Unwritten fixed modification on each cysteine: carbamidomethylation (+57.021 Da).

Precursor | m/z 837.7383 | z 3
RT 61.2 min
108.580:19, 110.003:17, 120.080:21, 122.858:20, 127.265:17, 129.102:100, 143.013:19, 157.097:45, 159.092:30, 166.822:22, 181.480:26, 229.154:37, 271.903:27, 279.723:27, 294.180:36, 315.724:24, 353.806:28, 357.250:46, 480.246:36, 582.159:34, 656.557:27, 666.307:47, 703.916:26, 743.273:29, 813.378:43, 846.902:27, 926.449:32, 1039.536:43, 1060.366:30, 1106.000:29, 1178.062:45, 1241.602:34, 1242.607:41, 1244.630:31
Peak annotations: [(294.180, "y2"), (480.246, "y4"), (666.307, "y6"), (813.378, "y7"), (926.449, "y8"), (1039.536, "y9"), (1241.602, "y11"), (1178.062, "y21^2+"), (157.097, "b2"), (129.102, "a2"), (120.080, "immonium F"), (1242.607, "y11 iso1")]
Best match: GVADNFDSLTHISDILFGEGEFK
P(correct): 90%
Calculated mass: 2510.1965 Da; Intensity explained: 47%; Backbone bonds with an ion: 8 of 22; Stretches of unproven order: G1-V2, A3-I12, S13-D14, G18-E19, G20-E21, F22-K23

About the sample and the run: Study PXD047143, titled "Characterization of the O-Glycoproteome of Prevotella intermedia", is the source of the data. The sample under study is from Prevotella intermedia ATCC 25611 = DSM 20706. Sample conditions: strain: ATCC 25611. The proteins were cleaved with trypsin. The mass spectrometer used for acquisition was Orbitrap Fusion Lumos.